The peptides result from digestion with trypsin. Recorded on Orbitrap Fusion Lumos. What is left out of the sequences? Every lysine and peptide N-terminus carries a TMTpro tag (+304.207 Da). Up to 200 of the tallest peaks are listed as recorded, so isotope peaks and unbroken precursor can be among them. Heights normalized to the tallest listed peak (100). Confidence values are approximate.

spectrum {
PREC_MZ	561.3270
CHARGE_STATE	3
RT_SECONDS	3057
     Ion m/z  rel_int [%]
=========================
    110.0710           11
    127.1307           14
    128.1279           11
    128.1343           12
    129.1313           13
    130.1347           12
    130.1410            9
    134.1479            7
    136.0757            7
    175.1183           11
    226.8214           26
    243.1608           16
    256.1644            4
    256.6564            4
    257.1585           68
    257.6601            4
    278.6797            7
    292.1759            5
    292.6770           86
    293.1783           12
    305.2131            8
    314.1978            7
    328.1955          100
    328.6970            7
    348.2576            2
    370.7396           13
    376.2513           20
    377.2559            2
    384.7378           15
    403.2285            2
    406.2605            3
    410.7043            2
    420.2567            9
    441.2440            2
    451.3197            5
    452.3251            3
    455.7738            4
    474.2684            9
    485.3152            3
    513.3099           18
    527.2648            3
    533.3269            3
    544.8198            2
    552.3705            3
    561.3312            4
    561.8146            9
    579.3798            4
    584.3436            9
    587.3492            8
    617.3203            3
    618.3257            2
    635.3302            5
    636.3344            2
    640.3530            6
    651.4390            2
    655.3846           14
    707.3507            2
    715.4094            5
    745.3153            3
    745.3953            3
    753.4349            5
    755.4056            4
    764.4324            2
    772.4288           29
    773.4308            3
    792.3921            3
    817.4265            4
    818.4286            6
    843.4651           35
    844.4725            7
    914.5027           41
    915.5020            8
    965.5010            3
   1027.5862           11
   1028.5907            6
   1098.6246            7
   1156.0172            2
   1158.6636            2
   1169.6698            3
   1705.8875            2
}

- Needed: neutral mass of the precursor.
  The neutral mass is 1680.959 Da, from (m/z − 1.00728) × 3.

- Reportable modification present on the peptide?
  The answer is no.

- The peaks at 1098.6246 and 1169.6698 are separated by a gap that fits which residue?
  The observed gap, 71.0452, agrees with the residue mass of alanine (A), 71.0371.

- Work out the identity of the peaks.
  328.20 b4^2+, 292.68 b3^2+, 257.16 b2^2+, 914.50 y9, 843.47 y8, 772.43 y7, 376.25 b1, 513.31 b2, 384.74 b5^2+, 655.38 b4, 127.13 reporter, 129.13 reporter, 130.13 reporter, 293.18 b3^2+ isotope, 128.13 reporter, 128.13 reporter, 175.12 y1, 110.07 imm H, 1027.59 y10, 584.34 b3, 420.26 b6^2+, 130.14 reporter, 474.27 y4, 587.35 y5, 305.21 tag ion, 915.50 y9 isotope, 1098.62 y11, 328.70 b4^2+ isotope, 844.47 y8 isotope, 134.15 reporter, 1028.59 y10 isotope, 715.41 y6, 755.41 y7-NH3, 256.16 int. AAI, 257.66 b2^2+ isotope, 455.77 b7^2+, 773.43 y7 isotope, 485.32 a2, 1169.67 y12, 403.23 y3, 348.26 a1, 377.26 b1 isotope

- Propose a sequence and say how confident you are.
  {"AHAAIAAGQLAVER": "99%"}
Probably mixed in: VENGNIILHTNR/3 at m/z 561.98, with 527.26 y4, 533.33 b2, 640.35 y5, 753.43 y6, 818.43 b5